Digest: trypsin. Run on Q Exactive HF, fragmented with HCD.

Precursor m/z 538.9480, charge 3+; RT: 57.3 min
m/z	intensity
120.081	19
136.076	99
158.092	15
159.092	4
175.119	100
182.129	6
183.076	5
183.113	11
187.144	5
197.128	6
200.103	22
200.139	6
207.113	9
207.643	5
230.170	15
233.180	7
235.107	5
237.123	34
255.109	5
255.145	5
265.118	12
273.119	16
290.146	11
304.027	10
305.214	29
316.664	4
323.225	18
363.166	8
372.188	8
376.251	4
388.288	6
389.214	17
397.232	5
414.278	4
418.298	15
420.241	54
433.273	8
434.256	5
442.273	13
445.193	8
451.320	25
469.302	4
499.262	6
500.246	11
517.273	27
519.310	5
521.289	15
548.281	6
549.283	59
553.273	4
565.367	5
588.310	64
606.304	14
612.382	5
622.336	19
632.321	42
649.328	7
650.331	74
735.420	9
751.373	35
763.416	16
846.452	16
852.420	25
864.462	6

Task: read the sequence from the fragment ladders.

The precursor appears at m/z 538.9480 with charge 3+; its neutral mass is 1613.822 Da.

y ladder from the C-terminus, baseline water + proton = 19.018:
y1 175.119: +156.101 = R
y2 290.146: +115.027 = D
y3 389.214: +99.068 = V
y4 517.273: +128.059 = Q
y5 588.310: +71.037 = A
y6 751.373: +163.063 = Y
y7 852.420: +101.047 = T
MH+ minus the last y ion: 762.41 = unidentified residues

Stepping through the b ions from the N-terminus, beginning from a proton (1.007):
b1 420.241: +419.234 = D with the terminal +304.21
b2 549.283: +129.042 = E
b3 650.331: +101.048 = T
b4 763.416: +113.085 = L/I
b5 864.462: +101.046 = T

The match is the peptide [+304.2071]-DETLTYAQVDR. Its calculated mass is 1613.822 Da. The mass differences alone cannot distinguish L from I.

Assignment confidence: firm
Marked peaks: 136.076: Y immonium | 158.092: y1-NH3+ | 175.119: y1+ | 200.103: AQ internal | 207.113: YA-CO internal | 235.107: YA internal | 237.123: TY-CO internal | 265.118: TY internal | 273.119: y2-NH3+ | 290.146: y2+ | 305.214: intact tag | 363.166: YAQ internal | 372.188: y3-NH3+ | 389.214: y3+ | 420.241: b1+ | 499.262: y4-H2O+ | 500.246: y4-NH3+ | 517.273: y4+ | 521.289: a2+ | 549.283: b2+ | 588.310: y5+ | 622.336: a3+ | 632.321: b3-H2O+ | 650.331: b3+ | 735.420: a4+ | 751.373: y6+ | 763.416: b4+ | 846.452: b5-H2O+ | 852.420: y7+ | 864.462: b5+